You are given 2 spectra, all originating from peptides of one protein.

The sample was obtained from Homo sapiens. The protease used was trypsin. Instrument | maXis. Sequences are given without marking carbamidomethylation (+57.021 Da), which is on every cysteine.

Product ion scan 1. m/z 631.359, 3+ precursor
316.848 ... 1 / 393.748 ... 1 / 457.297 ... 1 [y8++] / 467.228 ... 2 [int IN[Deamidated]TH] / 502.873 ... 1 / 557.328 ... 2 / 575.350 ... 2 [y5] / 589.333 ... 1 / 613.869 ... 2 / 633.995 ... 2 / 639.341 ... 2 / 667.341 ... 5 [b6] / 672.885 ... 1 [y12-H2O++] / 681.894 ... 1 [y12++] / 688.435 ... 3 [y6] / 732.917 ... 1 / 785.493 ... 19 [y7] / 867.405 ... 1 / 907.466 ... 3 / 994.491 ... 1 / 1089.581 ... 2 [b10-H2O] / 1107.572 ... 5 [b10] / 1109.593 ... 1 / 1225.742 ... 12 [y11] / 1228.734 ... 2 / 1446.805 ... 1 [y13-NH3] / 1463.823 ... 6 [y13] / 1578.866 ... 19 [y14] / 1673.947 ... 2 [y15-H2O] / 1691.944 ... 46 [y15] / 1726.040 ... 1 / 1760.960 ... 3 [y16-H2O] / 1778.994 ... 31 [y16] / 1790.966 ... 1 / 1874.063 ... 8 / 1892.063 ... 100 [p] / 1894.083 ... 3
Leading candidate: LSIN[Deamidated]THPSQKPLSITVR
Confidence: highly likely

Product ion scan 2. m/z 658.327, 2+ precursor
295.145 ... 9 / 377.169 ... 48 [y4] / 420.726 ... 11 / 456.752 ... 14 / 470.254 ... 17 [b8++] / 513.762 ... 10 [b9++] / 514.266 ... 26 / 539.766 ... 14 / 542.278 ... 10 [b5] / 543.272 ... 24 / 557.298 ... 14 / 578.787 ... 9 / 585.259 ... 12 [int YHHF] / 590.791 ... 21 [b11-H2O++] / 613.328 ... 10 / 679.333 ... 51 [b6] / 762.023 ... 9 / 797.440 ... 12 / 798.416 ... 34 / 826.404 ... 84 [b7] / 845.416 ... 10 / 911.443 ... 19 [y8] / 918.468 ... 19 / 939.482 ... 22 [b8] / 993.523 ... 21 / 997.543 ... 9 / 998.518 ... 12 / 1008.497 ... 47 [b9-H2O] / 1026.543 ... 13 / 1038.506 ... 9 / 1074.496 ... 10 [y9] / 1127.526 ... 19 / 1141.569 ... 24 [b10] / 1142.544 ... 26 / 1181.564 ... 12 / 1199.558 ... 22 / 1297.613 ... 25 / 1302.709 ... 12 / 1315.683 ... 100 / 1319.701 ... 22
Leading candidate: AAVYHHFISDGV
Confidence: almost certain

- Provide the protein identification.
  Complement C3 (C3, P01024).